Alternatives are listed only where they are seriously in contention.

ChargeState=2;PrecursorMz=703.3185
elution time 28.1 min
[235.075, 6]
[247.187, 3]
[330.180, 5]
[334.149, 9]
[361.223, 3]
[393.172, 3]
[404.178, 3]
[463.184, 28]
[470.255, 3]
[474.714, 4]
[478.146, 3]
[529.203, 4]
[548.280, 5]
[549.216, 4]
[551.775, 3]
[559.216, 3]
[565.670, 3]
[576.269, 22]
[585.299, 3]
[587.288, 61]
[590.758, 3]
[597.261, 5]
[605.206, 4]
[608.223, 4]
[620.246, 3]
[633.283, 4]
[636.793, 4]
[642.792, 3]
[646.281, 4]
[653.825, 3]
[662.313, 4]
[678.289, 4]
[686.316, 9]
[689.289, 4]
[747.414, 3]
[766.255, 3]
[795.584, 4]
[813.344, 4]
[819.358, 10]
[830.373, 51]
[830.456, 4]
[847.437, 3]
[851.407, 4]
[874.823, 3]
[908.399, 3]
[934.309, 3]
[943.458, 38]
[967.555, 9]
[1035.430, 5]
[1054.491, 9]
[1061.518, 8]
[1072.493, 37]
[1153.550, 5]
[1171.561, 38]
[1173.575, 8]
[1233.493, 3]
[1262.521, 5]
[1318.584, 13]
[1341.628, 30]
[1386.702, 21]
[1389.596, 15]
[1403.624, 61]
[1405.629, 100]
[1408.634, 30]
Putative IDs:
1) SM[Oxidation]VELQDPNSNR (confident, 99%)
PTMs: oxidation on M2; Formula: C55H92N18O23S; Theoretical neutral mass: 1404.6303 Da; Matched intensity: 57%; Backbone bonds with an ion: 6 of 11; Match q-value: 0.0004; Protein match: Alpha-2-macroglobulin-like protein 1 (A2ML1, A8K2U0); Termini: one end was not made by the enzyme
Identified fragments: 587.288 (y5); 830.373 (y7); 943.458 (y8); 1072.493 (y9); 1171.561 (y10); 1318.584 (y11); 235.075 (b2); 334.149 (b3); 463.184 (b4); 576.269 (b5); 819.358 (b7); 813.344 (y7-NH3); 1054.491 (y9-H2O); 1153.550 (y10-H2O); 686.316 (b6-H2O); 1405.629 (precursor)

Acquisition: Sample origin: Homo sapiens. Digestion: trypsin. Measured on timsTOF Pro 2.